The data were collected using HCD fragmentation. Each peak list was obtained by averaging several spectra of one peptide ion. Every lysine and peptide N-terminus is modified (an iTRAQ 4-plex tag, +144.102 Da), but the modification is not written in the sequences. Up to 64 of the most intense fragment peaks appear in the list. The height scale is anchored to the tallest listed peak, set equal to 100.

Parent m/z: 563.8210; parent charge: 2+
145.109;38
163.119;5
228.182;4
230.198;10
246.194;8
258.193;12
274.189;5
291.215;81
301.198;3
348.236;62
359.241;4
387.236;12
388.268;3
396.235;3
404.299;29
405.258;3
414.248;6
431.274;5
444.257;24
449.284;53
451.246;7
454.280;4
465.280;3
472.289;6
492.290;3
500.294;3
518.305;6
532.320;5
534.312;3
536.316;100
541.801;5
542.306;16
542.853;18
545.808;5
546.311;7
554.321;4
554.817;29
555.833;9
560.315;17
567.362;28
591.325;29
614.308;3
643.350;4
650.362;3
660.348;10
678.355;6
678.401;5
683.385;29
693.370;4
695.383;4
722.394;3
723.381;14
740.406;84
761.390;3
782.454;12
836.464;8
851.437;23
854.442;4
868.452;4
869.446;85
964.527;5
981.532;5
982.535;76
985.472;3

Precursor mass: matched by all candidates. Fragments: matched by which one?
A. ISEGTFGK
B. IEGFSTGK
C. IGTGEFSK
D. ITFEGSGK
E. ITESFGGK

Answer: B

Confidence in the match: 0.99
Ion assignments:
  145.109 intact tag
  230.198 a1
  258.193 b1
  274.189 y1-NH3
  291.215 y1
  348.236 y2
  359.241 a2
  387.236 b2
  431.274 y3-H2O
  444.257 b3
  449.284 y3
  518.305 y4-H2O
  536.316 y4
  554.817 parent-H2O 2+
  591.325 b4
  650.362 a5
  660.348 b5-H2O
  678.355 b5
  683.385 y5
  722.394 y6-H2O
  723.381 y6-NH3
  740.406 y6
  761.390 b6-H2O
  851.437 y7-H2O
  869.446 y7